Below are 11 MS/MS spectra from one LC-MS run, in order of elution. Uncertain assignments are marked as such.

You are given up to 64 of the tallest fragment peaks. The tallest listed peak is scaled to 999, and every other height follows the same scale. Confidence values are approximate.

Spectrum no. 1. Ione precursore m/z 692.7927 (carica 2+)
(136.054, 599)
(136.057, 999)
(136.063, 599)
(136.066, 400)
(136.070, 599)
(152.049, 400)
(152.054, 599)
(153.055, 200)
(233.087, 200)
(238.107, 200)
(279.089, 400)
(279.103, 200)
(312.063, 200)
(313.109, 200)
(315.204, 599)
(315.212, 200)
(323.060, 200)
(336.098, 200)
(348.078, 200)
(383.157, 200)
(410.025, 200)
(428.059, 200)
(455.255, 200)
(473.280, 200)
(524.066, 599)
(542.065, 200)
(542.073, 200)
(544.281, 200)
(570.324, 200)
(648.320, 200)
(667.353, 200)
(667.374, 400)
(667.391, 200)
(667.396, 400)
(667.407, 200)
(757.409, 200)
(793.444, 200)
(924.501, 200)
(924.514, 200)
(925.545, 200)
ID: YDSQGS(+79.97)PPASPAK [40%]; or YDS(+79.97)QGSPPASPAK [10%]
Measured neutral mass: 1383.571 Da
Fragment annotation under the best match:
  315.204 y3 +PAK
  473.280 y5 +AS
  570.324 y6 +P
  667.374 y7 +P
  279.103 b2 +YD
  455.255 y5-H2O

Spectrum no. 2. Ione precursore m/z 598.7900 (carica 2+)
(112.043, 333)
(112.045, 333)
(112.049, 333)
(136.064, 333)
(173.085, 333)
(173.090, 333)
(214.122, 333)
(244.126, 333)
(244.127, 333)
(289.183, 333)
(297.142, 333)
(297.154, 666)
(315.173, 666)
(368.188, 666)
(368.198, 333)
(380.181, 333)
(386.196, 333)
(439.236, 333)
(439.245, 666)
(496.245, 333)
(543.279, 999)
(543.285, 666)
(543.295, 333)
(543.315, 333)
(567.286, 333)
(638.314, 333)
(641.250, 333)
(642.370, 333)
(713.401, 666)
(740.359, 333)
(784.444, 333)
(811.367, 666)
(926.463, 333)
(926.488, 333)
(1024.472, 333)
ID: unidentified
Measured neutral mass: 1195.565 Da

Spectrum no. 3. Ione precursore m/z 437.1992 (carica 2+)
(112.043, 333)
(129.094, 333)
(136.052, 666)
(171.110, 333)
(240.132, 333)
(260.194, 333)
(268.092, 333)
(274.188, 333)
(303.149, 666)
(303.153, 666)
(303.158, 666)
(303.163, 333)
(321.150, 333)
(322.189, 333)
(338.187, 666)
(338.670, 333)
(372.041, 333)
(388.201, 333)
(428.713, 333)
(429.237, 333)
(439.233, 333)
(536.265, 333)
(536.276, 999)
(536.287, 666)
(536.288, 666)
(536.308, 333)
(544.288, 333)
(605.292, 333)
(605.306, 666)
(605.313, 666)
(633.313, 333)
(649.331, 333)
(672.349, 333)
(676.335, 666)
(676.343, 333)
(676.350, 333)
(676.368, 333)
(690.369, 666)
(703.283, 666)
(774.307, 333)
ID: VAS(+79.97)PTYR [95%]
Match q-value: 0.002
Measured neutral mass: 872.384 Da
Residues whose order the peaks leave open: Y6-R7
Fragment annotation:
  338.187 y2 +YR
  439.233 y3 +T
  536.287 y4 +P
  703.283 y5 +S(+79.97)
  774.307 y6 +A
  171.110 b2 +VA
  321.150 y2-NH3
  605.306 y5-H3PO4
  303.153 y5-H3PO4^2
  676.343 y6-H3PO4
  338.670 y6-H3PO4^2
  240.132 b3-H3PO4
  388.201 precursor-H3PO4^2

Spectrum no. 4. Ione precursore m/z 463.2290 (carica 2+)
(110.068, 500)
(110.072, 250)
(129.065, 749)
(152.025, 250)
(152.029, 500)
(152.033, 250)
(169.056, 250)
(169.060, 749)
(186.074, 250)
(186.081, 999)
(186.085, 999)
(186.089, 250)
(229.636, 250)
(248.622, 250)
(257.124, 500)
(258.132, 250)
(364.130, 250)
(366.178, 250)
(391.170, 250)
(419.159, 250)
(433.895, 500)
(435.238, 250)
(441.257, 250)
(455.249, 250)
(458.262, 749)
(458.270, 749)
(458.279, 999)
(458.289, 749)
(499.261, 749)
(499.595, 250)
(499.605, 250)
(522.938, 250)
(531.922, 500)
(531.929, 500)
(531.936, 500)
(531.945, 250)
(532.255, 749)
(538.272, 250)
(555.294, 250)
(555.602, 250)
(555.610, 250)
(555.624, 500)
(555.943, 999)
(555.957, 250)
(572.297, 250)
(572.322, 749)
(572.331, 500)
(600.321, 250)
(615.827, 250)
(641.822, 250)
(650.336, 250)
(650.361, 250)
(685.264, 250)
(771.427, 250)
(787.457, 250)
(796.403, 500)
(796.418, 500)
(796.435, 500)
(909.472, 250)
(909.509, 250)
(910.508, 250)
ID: no peptide assigned
Measured neutral mass: 924.443 Da

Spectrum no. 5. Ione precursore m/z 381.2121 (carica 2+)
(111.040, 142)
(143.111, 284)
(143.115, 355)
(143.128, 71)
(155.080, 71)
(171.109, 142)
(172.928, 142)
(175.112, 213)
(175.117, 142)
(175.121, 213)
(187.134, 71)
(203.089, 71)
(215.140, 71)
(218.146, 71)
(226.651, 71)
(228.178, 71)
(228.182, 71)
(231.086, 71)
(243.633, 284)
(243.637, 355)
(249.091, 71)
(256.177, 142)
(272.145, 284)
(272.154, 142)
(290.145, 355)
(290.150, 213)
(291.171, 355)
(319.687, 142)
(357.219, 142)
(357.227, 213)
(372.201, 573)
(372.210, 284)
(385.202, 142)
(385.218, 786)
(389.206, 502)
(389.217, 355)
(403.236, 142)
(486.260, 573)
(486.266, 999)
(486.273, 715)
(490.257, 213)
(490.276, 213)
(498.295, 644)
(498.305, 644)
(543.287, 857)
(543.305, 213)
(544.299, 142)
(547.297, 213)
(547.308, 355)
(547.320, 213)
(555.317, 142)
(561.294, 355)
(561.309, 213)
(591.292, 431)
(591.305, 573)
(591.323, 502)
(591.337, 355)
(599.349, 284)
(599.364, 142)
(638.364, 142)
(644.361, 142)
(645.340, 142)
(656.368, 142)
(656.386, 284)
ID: no peptide assigned
Measured neutral mass: 760.410 Da

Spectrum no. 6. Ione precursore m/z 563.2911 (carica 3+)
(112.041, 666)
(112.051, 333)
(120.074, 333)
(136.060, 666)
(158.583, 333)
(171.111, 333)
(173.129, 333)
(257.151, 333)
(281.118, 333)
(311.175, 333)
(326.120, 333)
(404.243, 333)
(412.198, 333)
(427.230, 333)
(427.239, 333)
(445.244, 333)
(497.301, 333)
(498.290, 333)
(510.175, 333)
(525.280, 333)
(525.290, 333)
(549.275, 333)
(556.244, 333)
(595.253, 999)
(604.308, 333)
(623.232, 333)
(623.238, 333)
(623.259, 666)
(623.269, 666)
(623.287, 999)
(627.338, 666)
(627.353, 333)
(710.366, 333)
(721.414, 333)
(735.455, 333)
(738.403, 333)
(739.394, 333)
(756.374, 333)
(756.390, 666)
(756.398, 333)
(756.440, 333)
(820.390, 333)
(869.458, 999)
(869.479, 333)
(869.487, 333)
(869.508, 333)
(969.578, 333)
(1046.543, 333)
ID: no reliable match
Measured neutral mass: 1686.851 Da

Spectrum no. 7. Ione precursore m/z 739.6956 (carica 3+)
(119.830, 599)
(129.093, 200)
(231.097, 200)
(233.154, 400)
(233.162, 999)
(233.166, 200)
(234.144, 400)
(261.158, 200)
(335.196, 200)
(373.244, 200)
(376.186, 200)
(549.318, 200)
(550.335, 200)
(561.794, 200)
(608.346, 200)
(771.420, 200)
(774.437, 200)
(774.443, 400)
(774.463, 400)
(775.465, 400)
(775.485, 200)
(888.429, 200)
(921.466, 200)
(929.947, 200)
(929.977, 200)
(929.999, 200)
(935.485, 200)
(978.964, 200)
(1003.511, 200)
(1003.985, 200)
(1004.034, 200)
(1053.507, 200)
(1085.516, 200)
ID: IFDTTLRDGEQS(+79.97)PGATLTSK [80%]
Measured neutral mass: 2216.065 Da
Fragment annotation:
  234.144 y2 +SK
  335.196 y3 +T
  549.318 y5 +TL
  774.437 y8 +PGA
  978.964 y18^2
  261.158 b2 +IF
  376.186 b3 +D
  929.947 y18-H3PO4^2
  1003.511 y19-H3PO4^2
  233.166 a2

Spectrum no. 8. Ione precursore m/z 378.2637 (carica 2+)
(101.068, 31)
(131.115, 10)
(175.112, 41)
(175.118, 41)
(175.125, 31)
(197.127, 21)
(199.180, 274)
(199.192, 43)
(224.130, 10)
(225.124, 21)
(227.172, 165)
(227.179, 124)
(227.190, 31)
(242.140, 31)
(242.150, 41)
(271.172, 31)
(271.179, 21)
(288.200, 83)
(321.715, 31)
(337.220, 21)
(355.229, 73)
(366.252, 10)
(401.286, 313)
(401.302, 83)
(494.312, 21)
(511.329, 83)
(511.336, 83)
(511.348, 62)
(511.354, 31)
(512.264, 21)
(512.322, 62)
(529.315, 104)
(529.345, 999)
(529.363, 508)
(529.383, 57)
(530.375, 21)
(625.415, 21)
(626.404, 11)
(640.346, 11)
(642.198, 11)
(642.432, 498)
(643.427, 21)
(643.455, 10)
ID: not identified
Measured neutral mass: 754.513 Da

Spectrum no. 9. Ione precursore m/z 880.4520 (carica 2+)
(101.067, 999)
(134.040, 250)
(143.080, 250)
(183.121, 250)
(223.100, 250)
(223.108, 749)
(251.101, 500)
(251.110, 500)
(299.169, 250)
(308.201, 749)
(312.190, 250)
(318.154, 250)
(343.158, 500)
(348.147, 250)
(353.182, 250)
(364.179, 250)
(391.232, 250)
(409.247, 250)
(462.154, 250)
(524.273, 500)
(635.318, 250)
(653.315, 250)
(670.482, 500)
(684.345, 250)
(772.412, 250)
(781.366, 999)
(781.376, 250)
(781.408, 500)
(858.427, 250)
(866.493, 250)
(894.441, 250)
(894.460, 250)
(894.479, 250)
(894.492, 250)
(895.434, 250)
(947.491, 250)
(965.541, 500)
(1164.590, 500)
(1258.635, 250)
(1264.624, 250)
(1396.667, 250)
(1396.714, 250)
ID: none found
Measured neutral mass: 1758.889 Da

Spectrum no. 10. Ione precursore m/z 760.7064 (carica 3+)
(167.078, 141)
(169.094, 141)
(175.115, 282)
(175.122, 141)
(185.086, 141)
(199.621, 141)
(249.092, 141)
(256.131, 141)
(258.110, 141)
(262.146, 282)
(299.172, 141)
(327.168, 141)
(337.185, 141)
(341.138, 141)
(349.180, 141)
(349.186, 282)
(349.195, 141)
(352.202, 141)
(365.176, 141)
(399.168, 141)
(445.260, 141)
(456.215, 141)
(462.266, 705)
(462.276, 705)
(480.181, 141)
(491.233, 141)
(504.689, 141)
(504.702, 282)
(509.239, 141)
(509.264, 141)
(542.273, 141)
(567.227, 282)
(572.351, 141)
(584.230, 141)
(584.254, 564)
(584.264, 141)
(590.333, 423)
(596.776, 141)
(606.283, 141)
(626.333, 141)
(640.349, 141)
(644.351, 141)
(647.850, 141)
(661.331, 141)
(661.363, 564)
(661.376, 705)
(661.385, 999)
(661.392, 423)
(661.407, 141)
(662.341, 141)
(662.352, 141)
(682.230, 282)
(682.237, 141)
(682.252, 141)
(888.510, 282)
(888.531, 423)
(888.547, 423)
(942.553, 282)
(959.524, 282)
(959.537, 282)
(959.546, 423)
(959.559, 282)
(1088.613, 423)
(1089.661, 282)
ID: S(+79.97)QSGGGQPSAAALEAQVAQLSSR [75%]; or SQS(+79.97)GGGQPSAAALEAQVAQLSSR [10%]
Measured neutral mass: 2279.097 Da
Fragment annotation under the best match:
  175.122 y1 +R
  262.146 y2 +S
  349.180 y3 +S
  462.266 y4 +L
  590.333 y5 +Q
  661.363 y6 +A
  959.524 y9 +AQV
  662.341 y21^3
  682.230 b7
  399.168 b5-H3PO4
  584.254 b7-H3PO4
  256.131 int. PSA
  299.172 int. AQV
  327.168 int. PSAA

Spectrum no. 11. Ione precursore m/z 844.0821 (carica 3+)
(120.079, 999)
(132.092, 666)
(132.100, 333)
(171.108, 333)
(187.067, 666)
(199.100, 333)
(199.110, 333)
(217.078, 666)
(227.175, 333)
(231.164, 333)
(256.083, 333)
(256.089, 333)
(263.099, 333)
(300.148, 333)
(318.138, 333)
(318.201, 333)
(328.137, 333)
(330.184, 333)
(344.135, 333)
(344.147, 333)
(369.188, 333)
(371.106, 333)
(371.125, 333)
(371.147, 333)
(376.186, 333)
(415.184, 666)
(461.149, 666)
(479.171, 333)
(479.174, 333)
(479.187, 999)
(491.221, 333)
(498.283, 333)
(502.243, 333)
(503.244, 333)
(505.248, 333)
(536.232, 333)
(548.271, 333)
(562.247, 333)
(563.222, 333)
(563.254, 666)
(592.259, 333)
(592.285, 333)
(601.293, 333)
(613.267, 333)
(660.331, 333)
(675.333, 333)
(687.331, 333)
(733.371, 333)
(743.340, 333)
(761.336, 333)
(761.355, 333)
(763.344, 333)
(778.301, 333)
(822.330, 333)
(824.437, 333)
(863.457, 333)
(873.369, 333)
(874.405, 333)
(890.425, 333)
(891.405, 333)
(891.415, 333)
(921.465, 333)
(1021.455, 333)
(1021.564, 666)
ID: none found
Measured neutral mass: 2529.224 Da

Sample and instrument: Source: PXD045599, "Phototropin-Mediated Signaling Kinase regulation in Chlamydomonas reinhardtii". Organism of origin: Chlamydomonas reinhardtii. Phosphoproteomics of Chlamydomonas reinhardtii wild type and phototropin mutant cells to find kinases in the phototropin signaling pathway. Cells were dark acclimated and then exposed to blue light. Enzymatic digestion was performed using trypsin. The instrument in this experiment was TripleTOF 5600.